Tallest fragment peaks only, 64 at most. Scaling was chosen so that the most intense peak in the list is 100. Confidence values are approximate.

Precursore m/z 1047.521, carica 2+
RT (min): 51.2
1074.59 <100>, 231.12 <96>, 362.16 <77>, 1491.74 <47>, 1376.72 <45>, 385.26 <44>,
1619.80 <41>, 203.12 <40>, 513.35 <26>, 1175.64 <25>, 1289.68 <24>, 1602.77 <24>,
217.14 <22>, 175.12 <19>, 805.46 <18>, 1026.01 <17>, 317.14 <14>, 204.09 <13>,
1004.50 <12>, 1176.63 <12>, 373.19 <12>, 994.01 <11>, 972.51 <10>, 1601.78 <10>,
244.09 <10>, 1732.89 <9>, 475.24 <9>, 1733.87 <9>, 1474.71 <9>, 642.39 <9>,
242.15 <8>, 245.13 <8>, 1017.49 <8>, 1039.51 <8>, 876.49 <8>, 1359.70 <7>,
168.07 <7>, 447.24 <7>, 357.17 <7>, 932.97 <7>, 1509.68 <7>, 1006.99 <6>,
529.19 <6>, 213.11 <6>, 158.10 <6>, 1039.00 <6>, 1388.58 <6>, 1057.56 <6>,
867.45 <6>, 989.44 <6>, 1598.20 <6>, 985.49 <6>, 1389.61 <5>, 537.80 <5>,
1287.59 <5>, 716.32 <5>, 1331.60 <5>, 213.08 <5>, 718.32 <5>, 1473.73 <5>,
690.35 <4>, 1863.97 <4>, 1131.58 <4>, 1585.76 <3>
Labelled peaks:
175.12 y1 +R
385.26 y3 +PL
513.35 y4 +K
642.39 y5 +E
805.46 y6 +Y
876.49 y7 +A
1074.59 y9 +PT
537.80 y9^2+
1175.64 y10 +T
1289.68 y11 +N
1376.72 y12 +S
1491.74 y13 +D
1619.80 y14 +Q
1732.89 y15 +I
231.12 b2 +MV
362.16 b3 +M
475.24 b4 +I
718.32 b6 +QD
1057.56 y9-17
1359.70 y12-17
1473.73 y13-18
1474.71 y13-17
1601.78 y14-18
1602.77 y14-17
213.11 b2-18
203.12 a2
447.24 a4
1039.00 precursor-17^2+
217.14 int(MI-28)
242.15 int(IQ)
244.09 int(QD)
245.13 int(MI)
357.17 int(IQD)
373.19 int(MIQ)
Best match: MVMIQDSNTPTAYEKPLR (almost certain, 99%)
Bonds covered: 14 of 17; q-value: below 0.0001; Measured neutral mass: 2093.027 Da; Order not fixed by the main ion series: M1-V2, P10-T11, P16-L17

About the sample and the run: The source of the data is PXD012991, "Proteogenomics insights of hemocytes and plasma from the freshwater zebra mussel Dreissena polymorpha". The specimen is from Dreissena polymorpha. The proteins were cleaved with trypsin. Which instrument? Q Exactive.